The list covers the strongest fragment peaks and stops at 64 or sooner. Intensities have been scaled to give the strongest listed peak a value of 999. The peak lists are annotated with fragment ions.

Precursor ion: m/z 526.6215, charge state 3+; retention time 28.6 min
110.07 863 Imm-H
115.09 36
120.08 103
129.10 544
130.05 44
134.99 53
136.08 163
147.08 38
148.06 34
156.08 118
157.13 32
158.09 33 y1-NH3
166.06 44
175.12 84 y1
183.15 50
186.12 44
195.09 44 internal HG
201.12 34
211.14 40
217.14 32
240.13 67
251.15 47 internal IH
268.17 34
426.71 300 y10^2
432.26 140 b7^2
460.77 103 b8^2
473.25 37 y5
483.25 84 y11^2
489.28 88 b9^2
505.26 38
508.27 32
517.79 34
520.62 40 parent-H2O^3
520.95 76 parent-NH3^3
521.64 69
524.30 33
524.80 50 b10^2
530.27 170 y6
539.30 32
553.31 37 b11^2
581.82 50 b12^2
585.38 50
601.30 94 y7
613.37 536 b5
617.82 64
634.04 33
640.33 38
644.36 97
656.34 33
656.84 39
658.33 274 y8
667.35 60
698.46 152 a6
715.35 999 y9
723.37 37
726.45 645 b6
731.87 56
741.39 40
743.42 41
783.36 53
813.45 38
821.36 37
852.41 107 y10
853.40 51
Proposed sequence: RLLTEIHGGAGGPSGR (confidence 0.99)
Mods: none | Theoretical neutral mass: 1576.8434 Da | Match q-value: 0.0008 | Protein match: Ubiquitin-conjugating enzyme E2 S (UBE2S, Q16763) | Position in protein: 149-164 | Taxon: Homo sapiens | Residues the ladder does not order: R1-E5, P13-G15

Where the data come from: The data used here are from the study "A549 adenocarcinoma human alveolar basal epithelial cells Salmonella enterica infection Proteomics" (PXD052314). The study's record names Escherichia coli and Homo sapiens. Sample conditions: strain: A549; material: cells. The samples were not digested with a protease. MS instrument: Orbitrap Exploris 480 | fragmentation: HCD.